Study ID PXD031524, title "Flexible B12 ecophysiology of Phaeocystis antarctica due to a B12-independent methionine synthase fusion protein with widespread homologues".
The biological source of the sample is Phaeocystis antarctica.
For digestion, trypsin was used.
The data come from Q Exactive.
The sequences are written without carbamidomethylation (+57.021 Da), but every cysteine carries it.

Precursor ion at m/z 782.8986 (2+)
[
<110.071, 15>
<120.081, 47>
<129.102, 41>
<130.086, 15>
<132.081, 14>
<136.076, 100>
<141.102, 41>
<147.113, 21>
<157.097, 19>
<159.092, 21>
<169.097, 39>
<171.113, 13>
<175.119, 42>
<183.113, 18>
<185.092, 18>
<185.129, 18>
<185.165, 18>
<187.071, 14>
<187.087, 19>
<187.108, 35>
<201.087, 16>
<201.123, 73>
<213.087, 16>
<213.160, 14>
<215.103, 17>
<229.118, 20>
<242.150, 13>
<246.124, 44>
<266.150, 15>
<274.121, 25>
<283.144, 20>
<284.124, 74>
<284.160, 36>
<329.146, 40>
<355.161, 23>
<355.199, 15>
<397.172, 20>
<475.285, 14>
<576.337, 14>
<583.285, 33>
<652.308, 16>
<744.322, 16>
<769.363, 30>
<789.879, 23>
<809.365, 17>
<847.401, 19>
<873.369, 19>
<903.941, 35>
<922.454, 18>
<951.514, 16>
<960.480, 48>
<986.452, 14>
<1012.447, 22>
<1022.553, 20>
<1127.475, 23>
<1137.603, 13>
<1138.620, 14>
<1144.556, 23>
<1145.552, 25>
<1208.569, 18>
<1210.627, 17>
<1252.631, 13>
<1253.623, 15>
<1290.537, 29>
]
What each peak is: {"147.11": "y1", "475.29": "y4", "576.34": "y5", "951.51": "y8", "1022.55": "y9", "1210.63": "y11", "169.10": "b2", "284.12": "b3", "355.16": "b4", "129.10": "y1-H2O", "130.09": "y1-NH3", "141.10": "a2", "120.08": "imm(F)"}
Likeliest peptide: PADASTADFLTSLQK
Confidence in the match: 99%
Modifications: none; Formula: C68H109N17O25; Precursor mass error: +2.9 ppm; Explained intensity: 24%; Bonds covered: 8 of 14; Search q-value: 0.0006; Protein match: Homoserine dehydrogenase (PANT1444_LOCUS19013, A0A7S0NDU2); Position in protein: 108-122; Organism: Phaeocystis antarctica; Observed mass: 1563.783 Da